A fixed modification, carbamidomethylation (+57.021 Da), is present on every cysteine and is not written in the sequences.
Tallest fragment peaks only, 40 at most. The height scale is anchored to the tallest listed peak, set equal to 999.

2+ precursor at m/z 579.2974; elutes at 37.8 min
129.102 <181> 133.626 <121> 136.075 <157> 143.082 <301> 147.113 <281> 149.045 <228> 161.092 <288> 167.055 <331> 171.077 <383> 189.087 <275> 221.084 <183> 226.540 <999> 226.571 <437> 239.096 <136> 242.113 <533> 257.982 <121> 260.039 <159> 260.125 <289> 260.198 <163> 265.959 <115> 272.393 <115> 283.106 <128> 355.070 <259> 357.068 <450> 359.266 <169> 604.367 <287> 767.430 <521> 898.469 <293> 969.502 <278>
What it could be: {"STAMYSGTVIK": "99%"}
Monoisotopic mass: 1156.5798 Da | Error: +0.4 ppm | Explained intensity: 50% | Bonds covered: 7 of 10 | Protein match: Glycoside hydrolase family 13 (Ferpe_1722, H9UE35) | Organism: Fervidobacterium pennivorans
Peak assignments:
129.102,y1-H2O
136.075,immonium Y
147.113,y1
161.092,a2
171.077,b2-H2O
189.087,b2
242.113,b3-H2O
260.125,b3
260.198,y2
359.266,y3
604.367,y6
767.430,y7
898.469,y8
969.502,y9

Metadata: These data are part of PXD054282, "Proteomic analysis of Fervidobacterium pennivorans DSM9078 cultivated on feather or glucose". The sample was taken from Fervidobacterium pennivorans DSM 9078. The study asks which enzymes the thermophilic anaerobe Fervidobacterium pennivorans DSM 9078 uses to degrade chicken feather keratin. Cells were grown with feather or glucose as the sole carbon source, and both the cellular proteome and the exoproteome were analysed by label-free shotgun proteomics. Conditions of this sample: strain: DSM 9078; genome: CP003260. The digestion used trypsin. Mass spectrometer used: Orbitrap Exploris 480.